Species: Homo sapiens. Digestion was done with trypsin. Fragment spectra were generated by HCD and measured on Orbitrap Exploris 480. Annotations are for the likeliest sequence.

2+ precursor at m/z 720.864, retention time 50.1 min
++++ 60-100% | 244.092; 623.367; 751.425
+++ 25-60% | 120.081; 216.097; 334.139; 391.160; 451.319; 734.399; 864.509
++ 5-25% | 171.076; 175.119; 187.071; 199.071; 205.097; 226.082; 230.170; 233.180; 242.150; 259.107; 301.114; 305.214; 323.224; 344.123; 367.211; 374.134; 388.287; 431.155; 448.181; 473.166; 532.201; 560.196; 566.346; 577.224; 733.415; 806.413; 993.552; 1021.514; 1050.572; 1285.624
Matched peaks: 623.37 is y3; 751.43 is y4; 244.09 is b2; 451.32 is y1; 120.08 is F immonium; 734.40 is y4-NH3; 334.14 is int EFG; 216.10 is a2; 864.51 is y5; 391.16 is b3; 1050.57 is y7; 187.07 is int GE; 566.35 is y2; 205.10 is int FG; 226.08 is b2-H2O; 305.21 is cleaved tag; 733.42 is y4-H2O; 577.22 is b5; 448.18 is b4; 374.13 is b3-NH3; 431.16 is b4-NH3; 560.20 is b5-NH3; 242.15 is int IQ; 993.55 is y6; 301.11 is int QGD
Putative peptide: NEFGEIQGDK(tmtpro)
Reliability: 0.99
Modifications: a TMTpro tag on K10
Molecular formula: C56[13C]7H98N14[15N]2O22
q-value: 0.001
Source protein: Protein-glutamine gamma-glutamyltransferase 2 (TGM2, P21980)
Location: 318-327
Order not fixed by the main ion series: N1-E2